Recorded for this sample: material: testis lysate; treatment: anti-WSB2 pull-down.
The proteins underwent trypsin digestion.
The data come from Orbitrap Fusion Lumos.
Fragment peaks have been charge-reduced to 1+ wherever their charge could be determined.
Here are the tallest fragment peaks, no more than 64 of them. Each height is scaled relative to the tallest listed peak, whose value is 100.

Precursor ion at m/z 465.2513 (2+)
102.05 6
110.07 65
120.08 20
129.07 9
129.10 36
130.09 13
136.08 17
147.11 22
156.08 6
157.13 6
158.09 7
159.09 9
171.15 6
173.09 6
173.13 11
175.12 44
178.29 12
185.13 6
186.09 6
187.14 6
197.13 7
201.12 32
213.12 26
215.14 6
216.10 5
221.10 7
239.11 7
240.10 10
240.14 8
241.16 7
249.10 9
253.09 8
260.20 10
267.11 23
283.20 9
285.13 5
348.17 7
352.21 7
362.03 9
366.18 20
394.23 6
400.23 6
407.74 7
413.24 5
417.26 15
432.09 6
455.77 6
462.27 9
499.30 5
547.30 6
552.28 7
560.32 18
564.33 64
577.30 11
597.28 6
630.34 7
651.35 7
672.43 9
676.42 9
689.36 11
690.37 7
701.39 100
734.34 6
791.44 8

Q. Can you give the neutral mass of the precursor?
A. The neutral mass is 928.488 Da, from (m/z − 1.00728) × 2.

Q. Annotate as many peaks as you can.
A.
mz,ion
175.12,y1 +R
417.26,y3 +NK
564.33,y4 +F
701.39,y5 +H
407.74,y6^2+ +I
366.18,b3 +DIH
158.09,y1-17
400.23,y3-17
547.30,y4-17
348.17,b3-18
201.12,a2
285.13,internal HF
110.07,imm. H
120.08,imm. F

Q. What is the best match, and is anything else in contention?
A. DIHFNKR
Probability: 99%

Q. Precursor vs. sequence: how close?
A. m/z (calc) = 465.2512; error = +0.2 ppm.